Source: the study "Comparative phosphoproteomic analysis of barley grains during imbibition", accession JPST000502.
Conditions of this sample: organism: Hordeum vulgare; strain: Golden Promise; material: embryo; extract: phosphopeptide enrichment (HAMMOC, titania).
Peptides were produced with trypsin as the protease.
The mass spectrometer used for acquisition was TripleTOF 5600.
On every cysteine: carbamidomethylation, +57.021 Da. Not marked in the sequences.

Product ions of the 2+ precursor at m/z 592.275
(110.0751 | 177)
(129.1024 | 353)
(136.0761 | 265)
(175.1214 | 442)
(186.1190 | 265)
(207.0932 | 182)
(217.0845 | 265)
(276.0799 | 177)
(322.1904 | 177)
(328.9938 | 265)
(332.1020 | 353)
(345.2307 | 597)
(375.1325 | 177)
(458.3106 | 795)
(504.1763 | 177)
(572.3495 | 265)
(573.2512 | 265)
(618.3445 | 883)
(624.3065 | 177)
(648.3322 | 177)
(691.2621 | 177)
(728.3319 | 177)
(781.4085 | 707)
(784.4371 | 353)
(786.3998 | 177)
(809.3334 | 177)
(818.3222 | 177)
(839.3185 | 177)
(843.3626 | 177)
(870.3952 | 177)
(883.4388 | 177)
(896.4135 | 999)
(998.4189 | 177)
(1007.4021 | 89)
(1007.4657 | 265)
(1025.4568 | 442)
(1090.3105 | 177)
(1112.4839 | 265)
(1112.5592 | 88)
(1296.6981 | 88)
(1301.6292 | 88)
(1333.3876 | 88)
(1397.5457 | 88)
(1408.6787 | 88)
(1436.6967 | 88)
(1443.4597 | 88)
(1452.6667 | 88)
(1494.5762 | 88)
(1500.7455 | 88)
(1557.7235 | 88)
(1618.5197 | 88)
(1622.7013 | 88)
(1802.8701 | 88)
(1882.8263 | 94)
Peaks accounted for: {"896.4135": "y7", "618.3445": "y5", "458.3106": "y4", "781.4085": "y6", "345.2307": "y3", "175.1214": "y1", "1025.4568": "y8", "1007.4657": "y8-18", "136.0761": "imm(Y)", "217.0845": "internal SE", "1112.4839": "y9", "839.3185": "b7"}
Peptide call: ASEDYCLAVR
Assignment confidence: 0.99
Matched intensity: 47%
Backbone bonds with an ion: 8 of 9
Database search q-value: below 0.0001